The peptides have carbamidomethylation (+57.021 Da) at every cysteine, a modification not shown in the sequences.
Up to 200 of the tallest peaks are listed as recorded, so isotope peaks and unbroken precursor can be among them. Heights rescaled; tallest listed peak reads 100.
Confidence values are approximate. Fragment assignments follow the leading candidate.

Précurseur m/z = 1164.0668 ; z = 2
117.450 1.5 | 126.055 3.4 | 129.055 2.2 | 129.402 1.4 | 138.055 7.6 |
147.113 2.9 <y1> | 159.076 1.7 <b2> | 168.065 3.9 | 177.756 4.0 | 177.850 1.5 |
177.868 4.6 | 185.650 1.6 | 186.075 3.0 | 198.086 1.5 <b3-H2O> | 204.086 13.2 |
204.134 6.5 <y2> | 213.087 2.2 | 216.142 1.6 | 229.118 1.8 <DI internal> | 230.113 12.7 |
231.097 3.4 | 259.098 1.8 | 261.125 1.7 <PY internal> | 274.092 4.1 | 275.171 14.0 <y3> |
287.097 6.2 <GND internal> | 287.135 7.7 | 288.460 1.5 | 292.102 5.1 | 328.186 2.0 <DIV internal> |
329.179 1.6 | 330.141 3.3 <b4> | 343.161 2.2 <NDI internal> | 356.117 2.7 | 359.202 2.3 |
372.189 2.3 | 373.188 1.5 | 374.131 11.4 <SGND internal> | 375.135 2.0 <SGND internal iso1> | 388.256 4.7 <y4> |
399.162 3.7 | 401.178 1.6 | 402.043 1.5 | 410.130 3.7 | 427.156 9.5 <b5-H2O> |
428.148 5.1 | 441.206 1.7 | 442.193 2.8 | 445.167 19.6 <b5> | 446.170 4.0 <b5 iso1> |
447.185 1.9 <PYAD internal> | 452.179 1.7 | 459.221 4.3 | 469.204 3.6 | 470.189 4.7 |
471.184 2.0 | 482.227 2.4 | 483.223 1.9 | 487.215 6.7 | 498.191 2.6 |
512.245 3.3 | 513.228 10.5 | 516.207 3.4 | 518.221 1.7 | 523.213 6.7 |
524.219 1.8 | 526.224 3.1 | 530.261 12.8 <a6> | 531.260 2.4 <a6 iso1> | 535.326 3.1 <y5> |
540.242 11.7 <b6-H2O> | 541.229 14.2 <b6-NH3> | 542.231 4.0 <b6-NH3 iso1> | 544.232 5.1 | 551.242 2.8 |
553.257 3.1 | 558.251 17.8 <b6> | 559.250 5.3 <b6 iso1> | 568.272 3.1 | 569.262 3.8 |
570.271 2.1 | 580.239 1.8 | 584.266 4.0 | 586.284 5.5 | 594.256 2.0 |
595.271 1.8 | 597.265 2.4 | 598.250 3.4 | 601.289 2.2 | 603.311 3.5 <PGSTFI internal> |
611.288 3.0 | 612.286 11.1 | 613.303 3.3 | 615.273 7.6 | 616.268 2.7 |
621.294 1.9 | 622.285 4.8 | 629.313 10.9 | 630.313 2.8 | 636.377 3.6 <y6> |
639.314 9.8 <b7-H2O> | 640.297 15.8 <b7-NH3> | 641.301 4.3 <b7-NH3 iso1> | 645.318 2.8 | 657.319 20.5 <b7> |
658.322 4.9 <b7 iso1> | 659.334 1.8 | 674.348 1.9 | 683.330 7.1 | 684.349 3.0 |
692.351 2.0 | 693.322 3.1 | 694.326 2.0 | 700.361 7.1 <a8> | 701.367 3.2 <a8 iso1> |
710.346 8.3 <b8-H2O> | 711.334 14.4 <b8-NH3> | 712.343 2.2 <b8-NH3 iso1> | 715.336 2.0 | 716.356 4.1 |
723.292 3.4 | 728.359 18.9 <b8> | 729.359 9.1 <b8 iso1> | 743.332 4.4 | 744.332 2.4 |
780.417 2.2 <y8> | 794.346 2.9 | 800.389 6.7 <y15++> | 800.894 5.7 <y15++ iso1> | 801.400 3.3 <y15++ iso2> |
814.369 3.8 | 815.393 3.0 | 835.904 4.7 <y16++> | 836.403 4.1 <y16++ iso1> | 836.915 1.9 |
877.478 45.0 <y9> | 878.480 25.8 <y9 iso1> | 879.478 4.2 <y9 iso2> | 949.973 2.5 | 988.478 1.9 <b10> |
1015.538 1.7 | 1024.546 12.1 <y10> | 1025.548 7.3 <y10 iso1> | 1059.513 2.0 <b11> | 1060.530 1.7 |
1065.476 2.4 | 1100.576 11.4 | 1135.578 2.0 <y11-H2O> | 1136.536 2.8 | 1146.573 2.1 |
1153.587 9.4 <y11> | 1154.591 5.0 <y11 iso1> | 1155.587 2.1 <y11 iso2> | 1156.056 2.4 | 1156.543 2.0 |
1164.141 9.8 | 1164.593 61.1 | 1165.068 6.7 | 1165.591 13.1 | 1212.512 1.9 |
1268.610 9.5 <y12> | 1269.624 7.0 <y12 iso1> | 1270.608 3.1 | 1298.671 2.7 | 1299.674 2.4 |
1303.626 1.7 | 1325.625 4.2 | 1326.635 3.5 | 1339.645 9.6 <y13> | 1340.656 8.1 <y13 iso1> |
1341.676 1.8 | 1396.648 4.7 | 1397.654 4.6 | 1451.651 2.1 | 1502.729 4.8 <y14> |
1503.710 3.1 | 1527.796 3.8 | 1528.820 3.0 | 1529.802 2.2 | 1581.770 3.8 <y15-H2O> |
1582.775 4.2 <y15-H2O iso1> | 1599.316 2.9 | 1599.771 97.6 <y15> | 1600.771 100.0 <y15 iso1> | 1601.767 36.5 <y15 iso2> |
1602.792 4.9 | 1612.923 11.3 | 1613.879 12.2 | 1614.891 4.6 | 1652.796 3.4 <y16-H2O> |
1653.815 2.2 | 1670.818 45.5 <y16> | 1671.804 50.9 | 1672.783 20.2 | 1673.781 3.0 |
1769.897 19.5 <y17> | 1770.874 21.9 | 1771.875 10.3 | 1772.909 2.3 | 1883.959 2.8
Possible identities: {"ASGNDIVAPYADEFPGSTFIAGK": "99%"}
Molecular formula: C105H155N25O35 | Monoisotopic mass: 2326.1117 Da | Explained intensity: 55% | Backbone bonds with an ion: 19 of 22 | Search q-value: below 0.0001 | Protein match: Glutamate dehydrogenase (DWX27_17515, A0A3E4KQC1) | Position in protein: 283-305 | Protein's organism: Bacteroides intestinalis | Residues whose order the peaks leave open: A1-S2, G3-N4, G16-S17

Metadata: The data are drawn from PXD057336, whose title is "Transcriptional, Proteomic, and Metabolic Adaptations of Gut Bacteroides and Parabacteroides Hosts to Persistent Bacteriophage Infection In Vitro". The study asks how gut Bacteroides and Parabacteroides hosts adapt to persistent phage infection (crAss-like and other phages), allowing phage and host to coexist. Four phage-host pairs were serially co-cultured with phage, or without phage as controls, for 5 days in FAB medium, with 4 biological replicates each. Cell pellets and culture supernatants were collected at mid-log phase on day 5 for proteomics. Digested with trypsin. Fragmentation: HCD; instrument: Orbitrap Exploris 480.